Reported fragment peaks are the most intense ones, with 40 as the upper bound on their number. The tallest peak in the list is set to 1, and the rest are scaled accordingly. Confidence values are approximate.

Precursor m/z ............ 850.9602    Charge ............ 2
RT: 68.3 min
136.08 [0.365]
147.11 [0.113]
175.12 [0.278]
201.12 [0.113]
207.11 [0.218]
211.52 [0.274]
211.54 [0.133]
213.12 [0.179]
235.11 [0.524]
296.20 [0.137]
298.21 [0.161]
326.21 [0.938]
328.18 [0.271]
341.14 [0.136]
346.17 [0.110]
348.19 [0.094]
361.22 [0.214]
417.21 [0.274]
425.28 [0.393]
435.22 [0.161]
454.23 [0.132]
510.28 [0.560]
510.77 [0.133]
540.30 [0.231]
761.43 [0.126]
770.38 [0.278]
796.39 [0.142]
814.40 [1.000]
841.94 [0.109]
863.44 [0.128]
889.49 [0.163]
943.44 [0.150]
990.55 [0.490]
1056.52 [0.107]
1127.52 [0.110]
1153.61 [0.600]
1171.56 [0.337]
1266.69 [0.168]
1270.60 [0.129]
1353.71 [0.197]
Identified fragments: 136.08: Imm-Y | 147.11: y1 | 207.11: a2 | 235.11: b2 | 298.21: internal-ALI | 348.19: b3 | 417.21: b4-H2O | 435.22: b4 | 761.43: y7 | 841.94: parent-H2O++ | 889.49: y8 | 990.55: y9 | 1153.61: y10 | 1266.69: y11 | 1353.71: y12
Likeliest peptide: YALSLYTQTTDALIK
Conf.: very high
Chemical formula: C78H125N17O25
Calculated mass: 1699.9033 Da
Matched intensity: 36%
Backbone bonds with an ion: 8 of 14
Neutral mass: 1699.906 Da

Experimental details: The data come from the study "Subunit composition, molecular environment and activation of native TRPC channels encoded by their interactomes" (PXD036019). Species in the dataset: Mus musculus and Rattus norvegicus. The sample: material: brain plasma membrane-enriched fraction; genotype: TRPC1 knockout; treatment: affinity purification with anti-TRPC1 antibodies (1A+1B); extract: solubilised in ComplexioLyte CL-91. The proteins underwent trypsin digestion.